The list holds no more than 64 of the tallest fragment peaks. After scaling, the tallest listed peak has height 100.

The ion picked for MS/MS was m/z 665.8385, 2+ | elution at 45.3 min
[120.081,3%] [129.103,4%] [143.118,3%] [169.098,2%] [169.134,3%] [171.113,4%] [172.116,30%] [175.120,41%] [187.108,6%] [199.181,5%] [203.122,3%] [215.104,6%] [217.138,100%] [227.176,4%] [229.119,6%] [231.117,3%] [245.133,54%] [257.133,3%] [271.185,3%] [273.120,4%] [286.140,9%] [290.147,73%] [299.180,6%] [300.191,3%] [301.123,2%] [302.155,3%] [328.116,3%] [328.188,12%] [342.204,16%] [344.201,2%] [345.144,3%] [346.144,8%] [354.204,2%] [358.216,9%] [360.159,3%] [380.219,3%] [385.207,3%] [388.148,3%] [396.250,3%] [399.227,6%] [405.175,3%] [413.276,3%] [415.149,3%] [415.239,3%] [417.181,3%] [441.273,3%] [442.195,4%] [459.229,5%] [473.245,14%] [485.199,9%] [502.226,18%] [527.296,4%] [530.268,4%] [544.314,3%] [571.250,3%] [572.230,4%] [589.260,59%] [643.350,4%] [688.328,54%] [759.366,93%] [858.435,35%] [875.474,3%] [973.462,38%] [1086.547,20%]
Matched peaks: 175.12 y1 +R, 290.15 y2 +D, 405.18 y3 +D, 502.23 y4 +P, 589.26 y5 +S, 688.33 y6 +V, 759.37 y7 +A, 858.44 y8 +V, 973.46 y9 +D, 1086.55 y10 +L, 245.13 b2 +ML, 358.22 b3 +L, 473.25 b4 +D, 643.35 b6 +VA, 273.12 y2-17, 388.15 y3-17, 485.20 y4-17, 571.25 y5-18, 572.23 y5-17, 217.14 a2, 143.12 int VA-28, 169.10 int VS-18, 171.11 int VA, 187.11 int VS, 199.18 int LL-28, 215.10 int DV, 227.18 int LL, 229.12 int LD, 286.14 int DVA, 328.12 int PDD, 328.19 int LDV, 342.20 int LLD, 385.21 int DVAV, 399.23 int LDVA, 415.15 int SPDD, 441.27 int LLDV
Hits:
#1 MLLDVAVSPDDR [99%]
Modifications: none; Chemical formula: C56H95N15O20S; Monoisotopic mass: 1329.6599 Da; Error: +1.9 ppm; Source protein: tRNA (guanine-N(7)-)-methyltransferase non-catalytic subunit WDR4 (WDR4, P57081); Residues: 147-158; Organism: Homo sapiens

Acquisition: Sample from Homo sapiens. Note that fragmentation was by HCD.